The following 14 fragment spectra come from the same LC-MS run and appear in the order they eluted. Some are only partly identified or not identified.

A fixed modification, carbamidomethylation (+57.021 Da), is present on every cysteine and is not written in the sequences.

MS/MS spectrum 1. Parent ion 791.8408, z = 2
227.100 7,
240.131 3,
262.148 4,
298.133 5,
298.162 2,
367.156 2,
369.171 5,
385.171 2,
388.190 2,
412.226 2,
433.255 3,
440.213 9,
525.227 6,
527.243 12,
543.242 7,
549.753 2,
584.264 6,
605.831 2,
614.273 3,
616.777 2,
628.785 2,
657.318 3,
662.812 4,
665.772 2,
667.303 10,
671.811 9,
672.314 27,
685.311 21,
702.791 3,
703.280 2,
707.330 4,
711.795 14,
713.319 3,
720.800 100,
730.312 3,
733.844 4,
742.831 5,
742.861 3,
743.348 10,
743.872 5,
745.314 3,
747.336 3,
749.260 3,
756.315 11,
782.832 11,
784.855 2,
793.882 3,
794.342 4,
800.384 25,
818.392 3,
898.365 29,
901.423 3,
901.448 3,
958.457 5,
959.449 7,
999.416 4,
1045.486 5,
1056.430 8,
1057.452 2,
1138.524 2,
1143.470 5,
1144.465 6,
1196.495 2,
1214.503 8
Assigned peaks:
ion	m/z
y2	262.148
y8	898.365
y9	999.416
y10	1056.430
y11	1143.470
y12	1214.503
y14 2+	720.800
y15 2+	756.315
b3	240.131
b4	369.171
b5	440.213
b6	527.243
b7	584.264
b8	685.311
y8-H3PO4	800.384
y9-H3PO4	901.448
y10-H3PO4	958.457
y11-H3PO4	1045.486
y12-H2O	1196.495
y14-H3PO4 2+	671.811
y14-H2O 2+	711.795
y15-H3PO4 2+	707.330
b8-H2O	667.303
a8	657.318
p-H3PO4 2+	742.861
p-H2O 2+	782.832
int(PE)	227.100
int(PEAS)	385.171
y11 isotope	1144.465
Rank 1: AAPEASGTPSS(ph)DAVSR (confidence 50%) or AAPEASGTPS(ph)SDAVSR (confidence 35%) or AAPEASGTPSSDAVS(ph)R (confidence 10%)
These differ only in where the modification sits.
Taxon: Homo sapiens
Measured neutral mass: 1581.667 Da

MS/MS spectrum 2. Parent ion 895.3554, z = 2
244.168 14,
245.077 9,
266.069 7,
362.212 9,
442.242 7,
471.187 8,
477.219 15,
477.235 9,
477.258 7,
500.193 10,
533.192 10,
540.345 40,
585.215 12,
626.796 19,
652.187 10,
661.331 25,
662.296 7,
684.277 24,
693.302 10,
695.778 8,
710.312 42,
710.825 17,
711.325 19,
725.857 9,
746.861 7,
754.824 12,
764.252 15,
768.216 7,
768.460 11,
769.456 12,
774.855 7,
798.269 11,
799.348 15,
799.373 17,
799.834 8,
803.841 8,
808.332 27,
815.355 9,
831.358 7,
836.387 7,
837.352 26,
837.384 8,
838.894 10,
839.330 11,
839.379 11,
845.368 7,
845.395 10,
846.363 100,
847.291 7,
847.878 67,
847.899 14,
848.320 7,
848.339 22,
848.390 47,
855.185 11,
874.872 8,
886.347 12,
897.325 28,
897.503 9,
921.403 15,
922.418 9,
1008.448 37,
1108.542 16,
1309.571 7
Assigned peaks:
ion	m/z
y5	477.235
y7	693.302
y8	808.332
y9	921.403
y10	1008.448
y13	1309.571
y15-NH3 2+	754.824
b6-H3PO4	585.215
b7-H3PO4	684.277
b7-H2O	764.252
p-H3PO4 2+	846.363
p-H2O 2+	886.347
Rank 1: S(ph)PTDSDVSLDSEDSGAK (confidence 85%)
Theoretical neutral mass: 1788.6939 Da
Explained intensity: 27%
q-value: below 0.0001
Taxon: Homo sapiens
Measured neutral mass: 1788.696 Da

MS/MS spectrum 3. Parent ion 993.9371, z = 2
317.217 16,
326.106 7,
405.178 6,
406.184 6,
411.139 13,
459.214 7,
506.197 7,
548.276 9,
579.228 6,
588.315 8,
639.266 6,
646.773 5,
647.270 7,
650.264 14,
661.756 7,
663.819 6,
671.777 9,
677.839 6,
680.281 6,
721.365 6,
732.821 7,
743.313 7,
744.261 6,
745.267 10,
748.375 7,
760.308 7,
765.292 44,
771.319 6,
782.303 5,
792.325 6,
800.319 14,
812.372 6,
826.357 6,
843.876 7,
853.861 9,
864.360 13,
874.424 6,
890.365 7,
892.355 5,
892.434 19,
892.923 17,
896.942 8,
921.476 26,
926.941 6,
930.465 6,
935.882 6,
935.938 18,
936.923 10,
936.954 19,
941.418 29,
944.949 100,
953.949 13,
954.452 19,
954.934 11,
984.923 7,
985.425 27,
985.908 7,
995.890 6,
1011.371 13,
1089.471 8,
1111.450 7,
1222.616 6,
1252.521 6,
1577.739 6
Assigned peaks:
ion	m/z
y3	317.217
b3	411.139
b5	579.228
b6	650.264
b7	765.292
b8	864.360
b12 2+	646.773
b14 2+	800.319
p-H3PO4 2+	944.949
p-H2O 2+	984.923
p-NH3 2+	985.425
b12 2+ isotope	647.270
Rank 1: RSS(ph)PAADVQGENFCAAVK (confidence 80%) or RS(ph)SPAADVQGENFCAAVK (confidence 15%)
These differ only in where the modification sits.
Taxon: Homo sapiens
Measured neutral mass: 1985.860 Da

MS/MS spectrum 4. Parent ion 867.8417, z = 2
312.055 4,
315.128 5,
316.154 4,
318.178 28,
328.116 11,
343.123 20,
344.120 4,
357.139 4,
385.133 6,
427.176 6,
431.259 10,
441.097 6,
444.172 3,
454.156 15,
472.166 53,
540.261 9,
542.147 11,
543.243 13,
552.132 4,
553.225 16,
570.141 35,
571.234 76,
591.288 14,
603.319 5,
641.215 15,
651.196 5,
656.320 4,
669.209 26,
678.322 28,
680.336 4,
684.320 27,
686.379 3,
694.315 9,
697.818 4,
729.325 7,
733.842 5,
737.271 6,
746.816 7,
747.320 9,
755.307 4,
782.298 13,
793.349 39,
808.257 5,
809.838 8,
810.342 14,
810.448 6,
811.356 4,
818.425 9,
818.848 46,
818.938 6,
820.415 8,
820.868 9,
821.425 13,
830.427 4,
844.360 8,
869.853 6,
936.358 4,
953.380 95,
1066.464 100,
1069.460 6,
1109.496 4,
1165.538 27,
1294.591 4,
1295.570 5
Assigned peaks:
ion	m/z
y3	318.178
y4	431.259
y5	591.288
y6	678.322
y7	793.349
y8	953.380
y9	1066.464
y10	1165.538
y11	1294.591
b3	312.055
b4	441.097
b5	570.141
b6	669.209
b7	782.298
y8-NH3	936.358
y13-H3PO4 2+	746.816
b4-H3PO4	343.123
b5-H3PO4	472.166
b5-H2O	552.132
b6-H3PO4	571.234
b6-H2O	651.196
b7-H3PO4	684.320
b8-H3PO4	844.360
a5	542.147
a6	641.215
p-H3PO4 2+	818.848
y13-H3PO4 2+ isotope	747.320
Rank 1: SGS(ph)EEVLCDSCIGNK (confidence 85%) or S(ph)GSEEVLCDSCIGNK (confidence 10%)
These differ only in where the modification sits.
Theoretical neutral mass: 1733.6638 Da
Explained intensity: 74%
Taxon: Homo sapiens
Measured neutral mass: 1733.669 Da

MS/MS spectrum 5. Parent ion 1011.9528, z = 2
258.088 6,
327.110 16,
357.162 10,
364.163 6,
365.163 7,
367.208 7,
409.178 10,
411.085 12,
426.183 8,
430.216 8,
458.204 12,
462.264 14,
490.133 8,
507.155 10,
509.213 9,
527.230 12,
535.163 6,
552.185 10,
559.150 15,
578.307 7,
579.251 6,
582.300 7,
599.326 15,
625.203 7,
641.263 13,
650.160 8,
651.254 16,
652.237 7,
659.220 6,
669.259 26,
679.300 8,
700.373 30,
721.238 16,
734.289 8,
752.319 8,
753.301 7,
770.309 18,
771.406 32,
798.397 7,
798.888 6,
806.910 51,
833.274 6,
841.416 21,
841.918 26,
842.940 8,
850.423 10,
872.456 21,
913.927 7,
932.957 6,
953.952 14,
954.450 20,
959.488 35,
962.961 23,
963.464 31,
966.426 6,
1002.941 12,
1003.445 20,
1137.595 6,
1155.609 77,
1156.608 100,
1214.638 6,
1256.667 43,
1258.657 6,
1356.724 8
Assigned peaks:
ion	m/z
y4	462.264
y5	599.326
y6	700.373
y7	771.406
y8	872.456
y9	959.488
y11	1155.609
y11 2+	578.307
y12	1256.667
y15 2+	806.910
b3	411.085
y5-NH3	582.300
y11-H2O	1137.595
y15-NH3 2+	798.397
y16-H3PO4 2+	841.416
b4-H2O	490.133
b5-H2O	650.160
b6-H3PO4	669.259
b7-H3PO4	770.309
b9-H3PO4	966.426
p-H3PO4 2+	962.961
p-H2O 2+	1002.941
p-NH3 2+	1003.445
int(PC)	258.088
int(PCVT)	458.204
y16-H3PO4 2+ isotope	841.918
p-H3PO4 2+ isotope	963.464
y11 isotope	1156.608
Rank 1: ENS(ph)PCVTPVSTATHSLSR (confidence 99%)
Theoretical neutral mass: 2021.8878 Da
Explained intensity: 67%
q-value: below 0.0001
Taxon: Homo sapiens
Measured neutral mass: 2021.891 Da

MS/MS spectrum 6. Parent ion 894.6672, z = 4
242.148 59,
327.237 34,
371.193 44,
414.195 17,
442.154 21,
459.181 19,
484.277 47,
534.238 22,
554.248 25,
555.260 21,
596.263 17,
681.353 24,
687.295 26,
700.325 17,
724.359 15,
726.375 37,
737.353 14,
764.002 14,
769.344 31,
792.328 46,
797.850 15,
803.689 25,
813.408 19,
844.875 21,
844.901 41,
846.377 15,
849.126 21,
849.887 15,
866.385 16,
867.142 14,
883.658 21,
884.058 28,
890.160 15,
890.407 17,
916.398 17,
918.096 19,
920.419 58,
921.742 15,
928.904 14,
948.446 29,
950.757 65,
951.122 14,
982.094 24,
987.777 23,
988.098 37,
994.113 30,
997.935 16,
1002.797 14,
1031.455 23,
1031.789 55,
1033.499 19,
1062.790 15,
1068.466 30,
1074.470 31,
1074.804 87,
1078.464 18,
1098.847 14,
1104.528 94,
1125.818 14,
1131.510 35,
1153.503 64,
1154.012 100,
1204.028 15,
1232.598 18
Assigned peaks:
ion	m/z
y4	534.238
y6	792.328
y7	920.419
y8	1033.499
y9	1104.528
y10	1232.598
y15 2+	928.904
y19 2+	1153.503
y19 3+	769.344
y20 2+	1204.028
y22 3+	884.058
y23 3+	921.742
y24 3+	950.757
y26 3+	1031.455
y27 3+	1074.470
y30 4+	866.385
b3	242.148
b5	484.277
b7	726.375
b8	813.408
y16-H3PO4 2+	948.446
p-H2O 4+	890.160
p-NH3 4+	890.407
int(EQI)	371.193
int(GIEN)	414.195
int(ENQS)	459.181
y26 3+ isotope	1031.789
y27 3+ isotope	1074.804
y19 2+ isotope	1154.012
Rank 1: LAGIENQSLDQTPQSHSS(ph)EQIQAIKEEEEEK (confidence 50%) or LAGIENQSLDQTPQSHS(ph)SEQIQAIKEEEEEK (confidence 45%)
These differ only in where the modification sits.
Taxon: Homo sapiens
Measured neutral mass: 3574.640 Da

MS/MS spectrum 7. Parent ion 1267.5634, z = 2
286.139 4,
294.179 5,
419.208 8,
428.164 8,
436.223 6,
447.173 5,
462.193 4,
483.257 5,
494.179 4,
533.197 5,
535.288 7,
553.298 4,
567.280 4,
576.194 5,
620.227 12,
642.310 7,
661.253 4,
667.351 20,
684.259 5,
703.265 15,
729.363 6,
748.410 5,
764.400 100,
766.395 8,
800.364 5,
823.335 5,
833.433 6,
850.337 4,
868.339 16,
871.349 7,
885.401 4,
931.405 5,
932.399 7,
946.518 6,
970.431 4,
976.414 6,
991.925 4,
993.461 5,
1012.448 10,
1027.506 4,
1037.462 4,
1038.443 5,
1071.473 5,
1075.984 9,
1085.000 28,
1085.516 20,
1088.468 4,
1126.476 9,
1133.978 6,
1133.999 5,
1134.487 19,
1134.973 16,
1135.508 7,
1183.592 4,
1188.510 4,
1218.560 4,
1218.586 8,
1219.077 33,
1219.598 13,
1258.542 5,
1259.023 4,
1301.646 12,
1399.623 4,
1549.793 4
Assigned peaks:
ion	m/z
y6	667.351
y7	764.400
y8	931.405
y12	1399.623
y20 2+	1133.978
b6	553.298
b8	800.364
b11	1135.508
y8-H3PO4	833.433
y9-H3PO4	946.518
y12-H3PO4	1301.646
y20-H3PO4 2+	1085.000
b6-H2O	535.288
b10-H2O	970.431
p-H3PO4 2+	1218.586
int(PST)	286.139
int(PVP)	294.179
Rank 1: APVPSTCSSTFPEELS(ph)PPSHQAK (confidence 90%)
Theoretical neutral mass: 2533.1196 Da
Explained intensity: 40%
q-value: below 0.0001
Taxon: Homo sapiens
Measured neutral mass: 2533.112 Da

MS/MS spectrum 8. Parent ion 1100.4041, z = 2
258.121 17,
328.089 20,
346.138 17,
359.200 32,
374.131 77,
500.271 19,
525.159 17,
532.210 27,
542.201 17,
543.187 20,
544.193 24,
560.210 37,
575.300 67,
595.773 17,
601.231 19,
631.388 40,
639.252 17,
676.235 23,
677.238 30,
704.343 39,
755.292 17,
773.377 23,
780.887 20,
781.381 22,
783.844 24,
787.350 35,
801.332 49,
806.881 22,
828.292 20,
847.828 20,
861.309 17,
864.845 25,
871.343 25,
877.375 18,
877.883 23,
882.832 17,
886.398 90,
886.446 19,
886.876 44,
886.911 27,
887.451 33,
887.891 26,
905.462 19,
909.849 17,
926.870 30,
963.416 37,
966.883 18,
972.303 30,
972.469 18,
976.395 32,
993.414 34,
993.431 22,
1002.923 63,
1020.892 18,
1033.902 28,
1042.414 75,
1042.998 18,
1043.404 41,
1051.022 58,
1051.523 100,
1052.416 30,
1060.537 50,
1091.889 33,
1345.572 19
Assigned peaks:
ion	m/z
y5	575.300
y6	704.343
y7	871.343
b4	374.131
b5	560.210
y4-H2O	500.271
y7-H3PO4	773.377
y8-H3PO4	886.446
y15-H3PO4 2+	864.845
b5-H2O	542.201
b5-NH3	543.187
a4	346.138
a5	532.210
p-NH3 2+	1091.889
Rank 1: DSGNWDTS(ph)GSELS(ph)EGELEK (confidence 40%) or DSGNWDT(ph)SGSELS(ph)EGELEK (confidence 30%) or DSGNWDTSGS(ph)ELS(ph)EGELEK (confidence 20%)
These differ only in where the modification sits.
Taxon: Homo sapiens
Measured neutral mass: 2198.794 Da

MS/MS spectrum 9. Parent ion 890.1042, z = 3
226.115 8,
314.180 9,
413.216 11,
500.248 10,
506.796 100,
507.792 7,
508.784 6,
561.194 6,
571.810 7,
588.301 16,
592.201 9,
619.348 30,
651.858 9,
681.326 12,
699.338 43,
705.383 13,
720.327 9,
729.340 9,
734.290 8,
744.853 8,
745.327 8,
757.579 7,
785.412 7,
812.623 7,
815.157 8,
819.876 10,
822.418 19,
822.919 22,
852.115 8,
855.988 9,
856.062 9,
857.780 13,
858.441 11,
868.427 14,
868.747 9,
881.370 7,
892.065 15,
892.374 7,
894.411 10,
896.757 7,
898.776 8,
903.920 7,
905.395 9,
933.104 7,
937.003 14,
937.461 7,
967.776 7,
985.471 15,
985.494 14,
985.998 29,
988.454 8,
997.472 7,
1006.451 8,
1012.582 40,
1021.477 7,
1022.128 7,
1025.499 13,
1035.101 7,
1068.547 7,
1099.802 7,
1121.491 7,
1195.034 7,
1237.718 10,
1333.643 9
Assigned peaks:
ion	m/z
y7	705.383
y10	1012.582
y10 2+	506.796
y13	1237.718
y13 2+	619.348
y17 2+	822.418
y21 2+	985.494
b6	413.216
b9	699.338
b13	1025.499
b9-H2O	681.326
b17-H3PO4	1333.643
y17 2+ isotope	822.919
y21 2+ isotope	985.998
Rank 1: GAAAAATGQPGTAPAGT(ph)PGAPPLAGM(ox)AIVK (confidence 60%)
Measured neutral mass: 2667.291 Da

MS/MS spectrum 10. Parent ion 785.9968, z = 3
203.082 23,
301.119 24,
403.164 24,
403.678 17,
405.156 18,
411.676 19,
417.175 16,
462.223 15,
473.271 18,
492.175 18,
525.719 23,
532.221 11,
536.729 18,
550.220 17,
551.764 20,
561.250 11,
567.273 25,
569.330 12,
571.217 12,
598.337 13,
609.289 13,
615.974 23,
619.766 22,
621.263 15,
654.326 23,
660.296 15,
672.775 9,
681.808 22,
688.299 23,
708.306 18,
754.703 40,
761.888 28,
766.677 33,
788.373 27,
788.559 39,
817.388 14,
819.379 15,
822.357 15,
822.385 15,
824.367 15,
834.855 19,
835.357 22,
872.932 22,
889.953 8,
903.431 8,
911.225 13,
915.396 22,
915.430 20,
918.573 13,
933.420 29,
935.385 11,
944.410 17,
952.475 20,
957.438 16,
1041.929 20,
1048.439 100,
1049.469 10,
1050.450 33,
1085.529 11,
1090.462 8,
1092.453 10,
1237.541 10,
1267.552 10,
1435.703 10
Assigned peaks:
ion	m/z
y8	822.357
y8 2+	411.676
y10	1048.439
y16 2+	834.855
b5	492.175
b7	688.299
b11	1090.462
b12	1237.541
y8-NH3 2+	403.164
b6-H2O	571.217
y16 2+ isotope	835.357
Rank 1: SAMDSPVPASM(ox)FAPEPSS(ph)PGAAR (confidence 70%) or SAMDSPVPASM(ox)FAPEPS(ph)SPGAAR (confidence 15%)
These differ only in where the modification sits.
Taxon: Homo sapiens
Measured neutral mass: 2354.969 Da

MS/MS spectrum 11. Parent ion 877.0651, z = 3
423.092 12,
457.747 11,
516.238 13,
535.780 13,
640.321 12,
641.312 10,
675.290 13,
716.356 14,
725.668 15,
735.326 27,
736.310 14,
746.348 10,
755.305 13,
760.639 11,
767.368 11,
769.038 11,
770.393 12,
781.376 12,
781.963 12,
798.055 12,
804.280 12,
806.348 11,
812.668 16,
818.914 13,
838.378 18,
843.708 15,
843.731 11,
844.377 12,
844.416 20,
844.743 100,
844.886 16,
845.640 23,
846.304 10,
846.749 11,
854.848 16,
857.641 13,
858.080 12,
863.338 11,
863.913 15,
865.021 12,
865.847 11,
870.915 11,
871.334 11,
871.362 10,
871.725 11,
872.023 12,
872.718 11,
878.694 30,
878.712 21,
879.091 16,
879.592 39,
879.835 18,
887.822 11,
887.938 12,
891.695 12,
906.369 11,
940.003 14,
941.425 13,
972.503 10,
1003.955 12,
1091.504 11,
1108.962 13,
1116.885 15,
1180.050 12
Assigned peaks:
ion	m/z
y9	941.425
y15 2+	818.914
b12 2+	675.290
b15 2+	844.886
p-H3PO4 3+	844.416
Rank 1: FGS(ph)ADNIAHLKDPLEDGPPEEAAR (confidence 60%)
Measured neutral mass: 2628.173 Da

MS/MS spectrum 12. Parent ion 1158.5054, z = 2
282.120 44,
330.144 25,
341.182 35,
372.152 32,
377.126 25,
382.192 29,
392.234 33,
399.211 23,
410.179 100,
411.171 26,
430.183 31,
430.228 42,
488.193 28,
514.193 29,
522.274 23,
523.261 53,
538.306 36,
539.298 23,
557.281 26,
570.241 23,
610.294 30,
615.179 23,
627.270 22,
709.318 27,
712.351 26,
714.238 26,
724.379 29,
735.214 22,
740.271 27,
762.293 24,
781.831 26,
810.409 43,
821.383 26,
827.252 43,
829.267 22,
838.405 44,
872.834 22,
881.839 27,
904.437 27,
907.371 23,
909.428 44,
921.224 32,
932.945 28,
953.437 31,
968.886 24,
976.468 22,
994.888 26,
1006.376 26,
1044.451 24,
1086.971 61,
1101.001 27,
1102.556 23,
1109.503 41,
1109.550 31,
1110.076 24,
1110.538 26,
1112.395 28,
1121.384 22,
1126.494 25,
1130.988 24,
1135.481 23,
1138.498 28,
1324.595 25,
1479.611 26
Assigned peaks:
ion	m/z
y4	538.306
b3	282.120
b4	410.179
b5	523.261
b6	610.294
b8	838.405
b8-NH3	821.383
a8	810.409
p-H3PO4 2+	1109.503
Rank 1: GSHQISLDNPDY(ph)QQDFFPK (confidence 90%)
Theoretical neutral mass: 2314.9896 Da
Explained intensity: 22%
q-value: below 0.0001
Taxon: Homo sapiens
Measured neutral mass: 2314.996 Da

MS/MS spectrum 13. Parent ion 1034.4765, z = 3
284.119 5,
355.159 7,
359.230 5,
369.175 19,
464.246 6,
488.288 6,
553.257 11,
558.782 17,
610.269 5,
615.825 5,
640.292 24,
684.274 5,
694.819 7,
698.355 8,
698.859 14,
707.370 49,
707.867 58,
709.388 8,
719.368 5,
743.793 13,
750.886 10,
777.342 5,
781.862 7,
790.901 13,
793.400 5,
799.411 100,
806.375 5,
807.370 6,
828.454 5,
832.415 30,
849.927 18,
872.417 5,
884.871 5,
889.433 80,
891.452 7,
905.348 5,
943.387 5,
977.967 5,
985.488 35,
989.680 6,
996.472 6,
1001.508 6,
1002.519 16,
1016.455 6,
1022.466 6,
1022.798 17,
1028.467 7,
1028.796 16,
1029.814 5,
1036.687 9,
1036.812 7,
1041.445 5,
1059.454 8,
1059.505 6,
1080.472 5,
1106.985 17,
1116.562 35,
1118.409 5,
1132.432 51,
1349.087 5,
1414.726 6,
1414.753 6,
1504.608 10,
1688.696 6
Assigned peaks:
ion	m/z
y4	488.288
y7	832.415
y8	889.433
y9	1002.519
y10	1116.562
y10 2+	558.782
y13 2+	707.370
y14 2+	750.886
y15 2+	799.411
y16 2+	849.927
y19 2+	985.488
b3	369.175
b5	553.257
b6	640.292
b10	1132.432
b14	1504.608
b16	1688.696
b21 2+	1106.985
y8-NH3	872.417
y13-H2O 2+	698.355
y13-NH3 2+	698.859
y15-NH3 2+	790.901
b8-H3PO4	806.375
b14-H2O 2+	743.793
b17-NH3 2+	884.871
b20-H2O 2+	1041.445
p-H2O 3+	1028.467
p-NH3 3+	1028.796
y13 2+ isotope	707.867
Rank 1: (pyro)-QEKPSSPS(ph)PMPSSTPSPSLNLGNTEEAIR (confidence 95%)
Theoretical neutral mass: 3100.4060 Da
Explained intensity: 76%
Taxon: Homo sapiens
Measured neutral mass: 3100.408 Da

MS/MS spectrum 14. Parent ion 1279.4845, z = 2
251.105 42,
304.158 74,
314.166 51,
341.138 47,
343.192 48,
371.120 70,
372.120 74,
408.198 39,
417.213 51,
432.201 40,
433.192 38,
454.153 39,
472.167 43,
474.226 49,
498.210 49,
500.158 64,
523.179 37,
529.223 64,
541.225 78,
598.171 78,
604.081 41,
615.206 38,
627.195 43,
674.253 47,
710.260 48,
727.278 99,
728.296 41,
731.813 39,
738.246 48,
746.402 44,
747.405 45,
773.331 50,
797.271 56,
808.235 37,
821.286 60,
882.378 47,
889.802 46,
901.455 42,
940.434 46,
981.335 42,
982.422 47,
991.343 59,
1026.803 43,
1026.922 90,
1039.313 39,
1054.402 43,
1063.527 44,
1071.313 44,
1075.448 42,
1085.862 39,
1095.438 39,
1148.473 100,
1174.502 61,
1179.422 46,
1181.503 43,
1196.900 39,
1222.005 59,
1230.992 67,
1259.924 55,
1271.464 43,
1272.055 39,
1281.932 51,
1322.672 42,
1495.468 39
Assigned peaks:
ion	m/z
y2	304.158
y6	746.402
y9	1063.527
b13	1495.468
b4-H3PO4	371.120
b5-H3PO4	500.158
b7-H3PO4	727.278
b7-NH3	808.235
Rank 1: GS(ph)DEENLDS(ph)ETSASTESLLEER (confidence 25%) or GS(ph)DEENLDSETS(ph)ASTESLLEER (confidence 20%) or GS(ph)DEENLDSET(ph)SASTESLLEER (confidence 15%) or GSDEENLDS(ph)ETS(ph)ASTESLLEER (confidence 15%)
These differ only in where the modification sits.
Measured neutral mass: 2556.954 Da

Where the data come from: Species of origin: Homo sapiens. Proteogenomic study of adenocarcinoma of the esophagogastric junction (AEG), profiling the proteome and phosphoproteome of tumor tissues and paired normal adjacent tissues from 103 untreated patients. Tumor versus normal differences and proteomic subtypes of tumors were examined. Cleaved with trypsin. The instrument in this experiment was autoflex.